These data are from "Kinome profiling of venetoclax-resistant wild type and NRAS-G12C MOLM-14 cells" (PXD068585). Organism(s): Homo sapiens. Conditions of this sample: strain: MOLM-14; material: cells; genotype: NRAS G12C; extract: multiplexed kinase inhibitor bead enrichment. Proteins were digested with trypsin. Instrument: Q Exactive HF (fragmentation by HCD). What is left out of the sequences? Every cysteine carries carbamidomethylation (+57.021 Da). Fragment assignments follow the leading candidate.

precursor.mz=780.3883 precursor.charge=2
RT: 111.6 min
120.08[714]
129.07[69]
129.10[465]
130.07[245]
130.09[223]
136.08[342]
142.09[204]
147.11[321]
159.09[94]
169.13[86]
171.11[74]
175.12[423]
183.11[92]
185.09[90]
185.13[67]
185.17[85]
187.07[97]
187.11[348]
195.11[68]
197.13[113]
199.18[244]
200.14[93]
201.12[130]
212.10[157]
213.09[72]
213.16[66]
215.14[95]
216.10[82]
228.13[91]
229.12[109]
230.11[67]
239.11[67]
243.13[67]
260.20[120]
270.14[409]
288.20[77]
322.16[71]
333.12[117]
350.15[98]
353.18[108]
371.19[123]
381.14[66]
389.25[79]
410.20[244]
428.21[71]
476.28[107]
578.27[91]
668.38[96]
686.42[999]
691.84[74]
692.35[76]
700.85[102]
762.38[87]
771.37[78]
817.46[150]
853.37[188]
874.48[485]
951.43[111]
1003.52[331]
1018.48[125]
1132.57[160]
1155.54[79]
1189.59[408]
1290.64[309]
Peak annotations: 175.12 is y1 +R, 288.20 is y2 +I, 389.25 is y3 +T, 476.28 is y4 +S, 686.42 is y6 +PL, 817.46 is y7 +M, 874.48 is y8 +G, 1003.52 is y9 +E, 1132.57 is y10 +E, 1189.59 is y11 +G, 1290.64 is y12 +T, 142.09 is b1 +[Acetyl]-V, 270.14 is b2 +Q, 371.19 is b3 +T, 428.21 is b4 +G, 700.85 is y13-H2O^2, 353.18 is b3-H2O, 410.20 is b4-H2O, 183.11 is internal LS-H2O, 187.07 is internal GE, 197.13 is internal TI-H2O, 201.12 is internal LS, 212.10 is internal QT-H2O, 215.14 is internal TI, 230.11 is internal QT
Candidate sequences: {"[Acetyl]-VQTGEEGMPLSTIR": "fairly confident"}
Mass error: -2.6 ppm
Bonds covered: 12 of 13
Precursor neutral mass: 1558.762 Da
Order taken from the database: P9-L10